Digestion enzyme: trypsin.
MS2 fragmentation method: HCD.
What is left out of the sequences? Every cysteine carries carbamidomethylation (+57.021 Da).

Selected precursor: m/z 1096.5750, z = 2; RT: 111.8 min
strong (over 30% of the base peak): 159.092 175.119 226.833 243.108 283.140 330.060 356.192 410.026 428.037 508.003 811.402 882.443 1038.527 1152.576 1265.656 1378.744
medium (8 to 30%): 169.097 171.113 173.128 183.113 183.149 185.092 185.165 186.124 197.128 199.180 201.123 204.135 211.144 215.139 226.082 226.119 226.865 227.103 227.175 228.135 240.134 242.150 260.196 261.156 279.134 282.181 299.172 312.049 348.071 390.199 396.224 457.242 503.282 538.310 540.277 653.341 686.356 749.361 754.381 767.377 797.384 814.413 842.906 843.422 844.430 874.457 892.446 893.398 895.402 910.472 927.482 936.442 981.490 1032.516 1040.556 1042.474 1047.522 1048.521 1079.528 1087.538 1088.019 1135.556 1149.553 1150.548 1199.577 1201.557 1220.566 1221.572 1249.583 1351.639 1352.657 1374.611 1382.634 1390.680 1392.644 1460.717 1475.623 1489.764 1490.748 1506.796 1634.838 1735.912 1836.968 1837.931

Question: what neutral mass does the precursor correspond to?
Applying (m/z − 1.00728) × 2 yields 2191.135 Da.

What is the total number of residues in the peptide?
20 residues.

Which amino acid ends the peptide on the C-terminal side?
Lysine, symbol K.

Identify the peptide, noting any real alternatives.
NQLTTQQLINGVAGTDFMLK
Confidence: firm

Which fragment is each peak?
- y2+, 260.196
- y4+, 538.310
- y5+, 653.341
- y6+, 754.381
- y7+, 811.402
- y8+, 882.443
- y9+, 981.490
- y10+, 1038.527
- y11+, 1152.576
- y12+, 1265.656
- y13+, 1378.744
- y14+, 1506.796
- y15+, 1634.838
- y16+, 1735.912
- y17+, 1836.968
- b2+, 243.108
- b3+, 356.192
- b4+, 457.242
- b6+, 686.356
- b7+, 814.413
- b8+, 927.482
- b9+, 1040.556
- y11-NH3+, 1135.556
- y14-NH3+, 1489.764
- b2-NH3+, 226.082
- b5-H2O+, 540.277
- b7-NH3+, 797.384
- b8-NH3+, 910.472
- internal-GVA, 228.135

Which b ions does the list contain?
b2, b3, b4, b6, b7, b8 and b9.

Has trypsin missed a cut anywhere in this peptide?
None were missed.